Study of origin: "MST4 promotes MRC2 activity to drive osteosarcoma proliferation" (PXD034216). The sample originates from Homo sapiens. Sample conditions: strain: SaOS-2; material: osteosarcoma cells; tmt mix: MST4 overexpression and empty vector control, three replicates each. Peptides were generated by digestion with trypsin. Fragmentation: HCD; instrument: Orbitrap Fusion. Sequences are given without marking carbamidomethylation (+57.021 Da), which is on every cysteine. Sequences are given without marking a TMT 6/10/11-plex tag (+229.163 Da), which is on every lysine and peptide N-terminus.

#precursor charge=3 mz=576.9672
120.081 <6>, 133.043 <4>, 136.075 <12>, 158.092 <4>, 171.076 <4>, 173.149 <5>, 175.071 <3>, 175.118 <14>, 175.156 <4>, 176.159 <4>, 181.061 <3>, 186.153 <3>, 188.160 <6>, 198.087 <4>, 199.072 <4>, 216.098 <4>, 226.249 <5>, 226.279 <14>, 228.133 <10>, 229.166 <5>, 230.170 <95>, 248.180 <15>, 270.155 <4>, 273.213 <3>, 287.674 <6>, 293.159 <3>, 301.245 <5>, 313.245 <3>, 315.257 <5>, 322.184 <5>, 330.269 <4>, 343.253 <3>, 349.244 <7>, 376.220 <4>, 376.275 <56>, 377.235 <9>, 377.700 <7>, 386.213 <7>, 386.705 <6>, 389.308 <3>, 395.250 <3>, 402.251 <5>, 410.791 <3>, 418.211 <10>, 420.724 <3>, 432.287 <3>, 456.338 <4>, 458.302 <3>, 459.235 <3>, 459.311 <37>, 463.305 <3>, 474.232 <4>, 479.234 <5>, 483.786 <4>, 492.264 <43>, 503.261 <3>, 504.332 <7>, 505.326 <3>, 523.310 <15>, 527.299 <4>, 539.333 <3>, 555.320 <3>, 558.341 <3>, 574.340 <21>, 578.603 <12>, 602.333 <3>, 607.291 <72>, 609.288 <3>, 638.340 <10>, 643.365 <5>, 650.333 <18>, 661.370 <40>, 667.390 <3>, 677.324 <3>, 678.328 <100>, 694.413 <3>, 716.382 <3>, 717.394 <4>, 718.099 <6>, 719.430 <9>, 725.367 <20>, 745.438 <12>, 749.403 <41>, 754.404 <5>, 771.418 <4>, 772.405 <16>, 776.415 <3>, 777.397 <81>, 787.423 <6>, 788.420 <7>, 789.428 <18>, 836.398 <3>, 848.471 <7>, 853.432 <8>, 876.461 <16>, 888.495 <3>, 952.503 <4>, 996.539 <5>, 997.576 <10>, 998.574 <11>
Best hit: FDDAVVQSDM(ox)K, very strong
Mods: oxidation on M10
Precursor mass error: -0.5 ppm
Bonds covered: 10 of 10
Species: Homo sapiens
Neutral mass: 1727.880 Da
Annotation: 120.081: immonium F | 198.087: int QS-H2O | 216.098: int QS | 228.133: int VQ | 230.170: tag ion | 349.244: a1 | 376.275: y1 | 377.235: b1 | 418.211: y5-H2O^2 | 459.311: y2-CH4SO | 492.264: b2 | 523.310: y2 | 574.340: y3-CH4SO | 607.291: b3 | 638.340: y3 | 650.333: a4 | 661.370: y4-CH4SO | 678.328: b4 | 725.367: y4 | 749.403: a5 | 777.397: b5 | 789.428: y5-CH4SO | 836.398: y5-NH3 | 848.471: a6 | 853.432: y5 | 876.461: b6 | 888.495: y6-CH4SO | 952.503: y6